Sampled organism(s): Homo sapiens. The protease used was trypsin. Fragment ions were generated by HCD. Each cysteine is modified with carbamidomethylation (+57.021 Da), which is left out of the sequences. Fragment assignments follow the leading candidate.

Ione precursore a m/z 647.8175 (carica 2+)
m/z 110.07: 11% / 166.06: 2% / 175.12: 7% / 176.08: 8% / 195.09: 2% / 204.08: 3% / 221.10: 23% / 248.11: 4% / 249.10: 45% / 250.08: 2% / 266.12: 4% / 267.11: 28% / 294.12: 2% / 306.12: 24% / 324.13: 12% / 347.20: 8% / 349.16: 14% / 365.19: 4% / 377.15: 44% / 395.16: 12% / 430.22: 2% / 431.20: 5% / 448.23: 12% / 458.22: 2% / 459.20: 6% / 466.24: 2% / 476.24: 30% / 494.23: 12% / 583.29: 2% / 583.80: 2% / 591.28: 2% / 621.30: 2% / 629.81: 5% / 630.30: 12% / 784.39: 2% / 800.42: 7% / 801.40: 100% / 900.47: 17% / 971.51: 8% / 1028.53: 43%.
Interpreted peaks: [(801.40, "y(7)"), (249.10, "b(2)-H2O"), (377.15, "b(4)-H2O"), (1028.53, "y(10)"), (476.24, "y(4)"), (267.11, "b(2)"), (306.12, "b(3)-H2O"), (900.47, "y(8)"), (395.16, "b(4)"), (324.13, "b(3)"), (494.23, "b(5)"), (110.07, "imm(H)"), (971.51, "y(9)"), (347.20, "y(3)"), (175.12, "y(1)"), (266.12, "int(HGA)"), (365.19, "int(HGAV)"), (583.29, "y(11)++"), (591.28, "y(5)"), (466.24, "a(5)"), (195.09, "int(HG)"), (784.39, "y(7)-NH3")]
Peptide candidates:
#1 EHGAVPLN[+0.9840]EATR: 99%
Formula: C54H87N17O20
Error: -8.4 ppm
Bonds covered: 9 of 11
Taxon: Homo sapiens
Measured neutral mass: 1293.620 Da
Order not shown by the fragments: P6-L7, A10-T11